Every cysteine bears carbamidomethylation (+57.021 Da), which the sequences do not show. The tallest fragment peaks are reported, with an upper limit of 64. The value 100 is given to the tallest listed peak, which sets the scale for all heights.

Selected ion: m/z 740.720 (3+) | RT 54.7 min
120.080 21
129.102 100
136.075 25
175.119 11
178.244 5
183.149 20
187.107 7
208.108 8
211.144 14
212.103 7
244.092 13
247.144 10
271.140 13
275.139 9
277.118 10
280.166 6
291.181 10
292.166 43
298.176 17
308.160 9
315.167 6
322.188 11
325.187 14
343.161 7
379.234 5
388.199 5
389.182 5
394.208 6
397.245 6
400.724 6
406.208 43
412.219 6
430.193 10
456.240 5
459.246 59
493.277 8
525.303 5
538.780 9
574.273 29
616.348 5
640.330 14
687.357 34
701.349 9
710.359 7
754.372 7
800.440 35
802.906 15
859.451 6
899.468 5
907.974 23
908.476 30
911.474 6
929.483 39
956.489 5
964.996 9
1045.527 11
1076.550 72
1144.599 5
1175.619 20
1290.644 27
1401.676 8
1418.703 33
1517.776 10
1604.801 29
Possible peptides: unidentified

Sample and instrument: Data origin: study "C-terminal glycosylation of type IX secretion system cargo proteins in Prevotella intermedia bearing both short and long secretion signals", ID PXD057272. Species: Prevotella intermedia ATCC 25611 = DSM 20706. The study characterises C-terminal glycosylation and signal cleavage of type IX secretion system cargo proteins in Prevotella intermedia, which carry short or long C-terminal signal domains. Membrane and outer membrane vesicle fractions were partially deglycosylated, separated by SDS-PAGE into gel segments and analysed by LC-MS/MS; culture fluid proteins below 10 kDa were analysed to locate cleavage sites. Sample conditions: strain: ATCC 25611; medium: brain-heart infusion and tryptic soy broth with hemin, vitamin K and cysteine; time: 24 h growth. The peptides come from proteins digested with trypsin. Analysis was carried out on Orbitrap Fusion Lumos.